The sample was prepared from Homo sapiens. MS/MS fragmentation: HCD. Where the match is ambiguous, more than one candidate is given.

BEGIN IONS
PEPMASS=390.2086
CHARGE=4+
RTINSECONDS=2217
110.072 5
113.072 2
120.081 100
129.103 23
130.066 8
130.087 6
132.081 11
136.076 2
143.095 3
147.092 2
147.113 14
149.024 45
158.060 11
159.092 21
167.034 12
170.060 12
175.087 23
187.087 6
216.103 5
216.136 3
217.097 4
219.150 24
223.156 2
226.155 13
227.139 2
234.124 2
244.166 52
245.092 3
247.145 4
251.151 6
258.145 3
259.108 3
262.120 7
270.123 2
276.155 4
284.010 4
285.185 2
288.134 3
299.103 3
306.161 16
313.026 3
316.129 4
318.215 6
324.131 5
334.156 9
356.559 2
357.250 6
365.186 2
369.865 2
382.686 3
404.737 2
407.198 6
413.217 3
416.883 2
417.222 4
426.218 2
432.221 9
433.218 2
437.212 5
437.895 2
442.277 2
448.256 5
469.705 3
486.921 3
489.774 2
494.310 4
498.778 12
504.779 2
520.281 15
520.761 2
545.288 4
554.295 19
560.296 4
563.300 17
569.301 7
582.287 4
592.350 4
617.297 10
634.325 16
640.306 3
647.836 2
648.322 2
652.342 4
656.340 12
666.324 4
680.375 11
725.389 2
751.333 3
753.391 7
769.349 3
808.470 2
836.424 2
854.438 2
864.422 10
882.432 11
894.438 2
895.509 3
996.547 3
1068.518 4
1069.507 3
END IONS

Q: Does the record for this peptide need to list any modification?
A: The answer is no.

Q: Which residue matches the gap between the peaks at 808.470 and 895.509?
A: gap=87.039; residue=serine (S); residue mass=87.032

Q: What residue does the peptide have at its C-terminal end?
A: It is lysine (K).

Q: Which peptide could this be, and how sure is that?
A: VFWETSKGEHLPK 0.99

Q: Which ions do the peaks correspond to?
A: imm H = 110.07 | imm F = 120.08 | y1-H2O = 129.10 | y1-NH3 = 130.09 | y1 = 147.11 | imm W = 159.09 | SK internal = 216.14 | a2 = 219.15 | HL-CO internal = 223.16 | y2-H2O = 226.16 | y2-NH3 = 227.14 | y2 = 244.17 | b2 = 247.15 | HL internal = 251.15 | WE-CO internal = 288.13 | FW-CO internal = 306.16 | WE internal = 316.13 | GEH internal = 324.13 | FW internal = 334.16 | y3 = 357.25 | y7++ = 404.74 | GEHL internal = 437.21 | y11+++ = 437.90 | y8++ = 448.26 | y12+++ = 486.92 | y9-H2O++ = 489.77 | y4 = 494.31 | y9++ = 498.78 | y10-H2O++ = 554.30 | y10++ = 563.30 | y11++ = 656.34 | y6 = 680.38 | y7 = 808.47 | y8 = 895.51 | y9 = 996.55

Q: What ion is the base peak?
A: The peak at m/z 120.081 comes from imm F, that is, the immonium ion of phenylalanine.

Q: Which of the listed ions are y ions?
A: y1, y2, y3, y4, y6, y7, y8, y9, y10, y11 and y12.

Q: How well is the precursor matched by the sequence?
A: theoretical_mz=390.2070; error=+4.2 ppm.